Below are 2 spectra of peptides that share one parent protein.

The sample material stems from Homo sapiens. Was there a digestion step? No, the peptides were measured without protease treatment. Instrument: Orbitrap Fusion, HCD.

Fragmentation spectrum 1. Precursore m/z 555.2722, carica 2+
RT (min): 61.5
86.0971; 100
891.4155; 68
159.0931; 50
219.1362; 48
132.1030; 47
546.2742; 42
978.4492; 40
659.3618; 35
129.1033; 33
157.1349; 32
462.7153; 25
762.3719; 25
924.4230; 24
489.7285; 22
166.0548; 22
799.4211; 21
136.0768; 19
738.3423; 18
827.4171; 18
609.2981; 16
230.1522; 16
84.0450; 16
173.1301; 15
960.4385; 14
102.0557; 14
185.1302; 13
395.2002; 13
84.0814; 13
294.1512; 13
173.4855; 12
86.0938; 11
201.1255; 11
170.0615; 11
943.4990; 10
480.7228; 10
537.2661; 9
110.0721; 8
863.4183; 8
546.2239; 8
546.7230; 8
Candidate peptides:
  RLM(ox)EICESL (prob. 99%)
Fragment assignments: 132.10 y1, 219.14 y2, 546.27 b4, 659.36 b5, 762.37 b6, 891.42 b7, 978.45 b8, 489.73 b8^2, 201.13 y2-H2O, 827.42 b7-CH4SO, 960.44 b8-H2O, 480.72 b8-H2O^2, 863.42 a7, 84.05 Imm-E-H2O, 86.10 Imm-L/I, 102.06 Imm-E
Looks chimeric with: ALWEDVTKM(ox) [z=2] - 166.05 y1, 185.13 b2, 294.15 y2, 395.20 y3, 609.30 y5, 738.34 y6, 924.42 y7, 943.50 b8

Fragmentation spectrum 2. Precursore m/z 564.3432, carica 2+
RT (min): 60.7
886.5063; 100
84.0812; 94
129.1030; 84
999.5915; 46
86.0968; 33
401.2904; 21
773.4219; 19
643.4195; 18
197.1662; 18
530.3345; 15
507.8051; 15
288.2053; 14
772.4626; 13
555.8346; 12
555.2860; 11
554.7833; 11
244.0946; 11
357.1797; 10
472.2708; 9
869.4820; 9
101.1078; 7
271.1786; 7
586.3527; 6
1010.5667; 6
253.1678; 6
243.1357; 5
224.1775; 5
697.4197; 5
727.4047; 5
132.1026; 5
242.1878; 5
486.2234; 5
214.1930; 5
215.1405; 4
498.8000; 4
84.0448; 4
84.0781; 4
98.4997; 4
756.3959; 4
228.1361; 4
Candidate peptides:
  KINELELRL (prob. 99%)
Fragment assignments: 132.10 y1, 288.21 y2, 401.29 y3, 530.33 y4, 643.42 y5, 772.46 y6, 886.51 y7, 999.59 y8, 242.19 b2, 727.40 b6, 498.80 b8^2, 271.18 y2-NH3, 869.48 y7-NH3, 224.18 b2-H2O, 101.11 a1, 214.19 a2, 555.83 p-NH3^2, 215.14 int EL-CO, 228.14 int IN, 243.14 int EL, 244.09 int NE, 357.18 int INE, 486.22 int NELE, 84.04 Imm-E-H2O, 84.08 Imm-K-NH3, 86.10 Imm-L/I

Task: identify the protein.
Centromere protein F (CENPF, P49454).